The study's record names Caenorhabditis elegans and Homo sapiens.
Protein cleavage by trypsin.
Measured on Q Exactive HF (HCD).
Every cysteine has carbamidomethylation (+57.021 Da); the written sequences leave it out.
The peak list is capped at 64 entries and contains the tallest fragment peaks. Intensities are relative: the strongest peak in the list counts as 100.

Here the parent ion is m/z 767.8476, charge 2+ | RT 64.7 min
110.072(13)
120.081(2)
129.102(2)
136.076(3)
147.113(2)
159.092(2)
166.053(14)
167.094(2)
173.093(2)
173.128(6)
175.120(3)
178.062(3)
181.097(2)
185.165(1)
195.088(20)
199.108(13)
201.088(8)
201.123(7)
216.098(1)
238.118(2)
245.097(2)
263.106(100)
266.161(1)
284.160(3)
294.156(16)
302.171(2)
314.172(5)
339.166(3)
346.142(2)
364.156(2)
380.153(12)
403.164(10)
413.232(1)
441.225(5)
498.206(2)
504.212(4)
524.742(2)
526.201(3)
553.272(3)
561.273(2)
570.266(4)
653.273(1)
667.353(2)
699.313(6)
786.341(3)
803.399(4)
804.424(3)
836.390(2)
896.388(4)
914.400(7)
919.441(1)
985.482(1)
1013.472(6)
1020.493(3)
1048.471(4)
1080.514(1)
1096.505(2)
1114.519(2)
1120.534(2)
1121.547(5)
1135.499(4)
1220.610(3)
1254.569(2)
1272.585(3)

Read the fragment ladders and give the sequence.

Precursor m/z = 767.8476, charge = 2+, neutral mass = 1533.681 Da.

Here is the y series, read from the C-terminus and starting from water plus a proton (19.018):
y1 166.053: +147.035 = M(+15.99)
y2 263.106: +97.053 = P
y3 364.156: +101.050 = T
y ion 836.390: +472.234 = a gap of unknown composition
Spacing between the final y ion and MH+: 698.30 = a gap of unknown composition

Stepping through the b ions from the N-terminus, beginning from a proton (1.007):
b2 195.088: +194.081 = a mass that would fit G + H
b3 294.156: +99.068 = V
b4 441.225: +147.069 = F
b5 570.266: +129.041 = E
b6 699.313: +129.047 = E
b7 786.341: +87.028 = S
b8 914.400: +128.059 = Q
b9 1013.472: +99.072 = V
b10 1114.519: +101.047 = T
b12 1272.585: +158.066 = a mass that would fit A + S, or G + T
Taking water and the last b ion from MH+ leaves 244.09 = a mass that would fit M(+15.99) + P

Between the cleavages of b 1114.519 and y 364.156, by the precursor mass: 57.02 = G

Combined: [gap 194.081]VFEESQVTGTPM[+15.9949]. These steps give only the mass of each gap.

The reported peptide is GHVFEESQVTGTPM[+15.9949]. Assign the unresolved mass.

GH accounts for the 194.081 gap (calc. 194.080).
Peptide mass: 1533.677 Da (calculated).

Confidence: confident, 99%
Labelled peaks: {"166.053": "y1", "263.106": "y2", "364.156": "y3", "836.390": "y8", "195.088": "b2", "294.156": "b3", "441.225": "b4", "570.266": "b5", "699.313": "b6", "786.341": "b7", "914.400": "b8", "1013.472": "b9", "1114.519": "b10", "1272.585": "b12", "199.108": "y2-CH4SO", "245.097": "y2-H2O", "346.142": "y3-H2O", "403.164": "y4-H2O", "504.212": "y5-H2O", "896.388": "b8-H2O", "1096.505": "b10-H2O", "1254.569": "b12-H2O", "167.094": "a2", "266.161": "a3", "413.232": "a4", "173.128": "int VT-CO", "201.123": "int VT", "216.098": "int SQ", "110.072": "immonium H", "120.081": "immonium F"}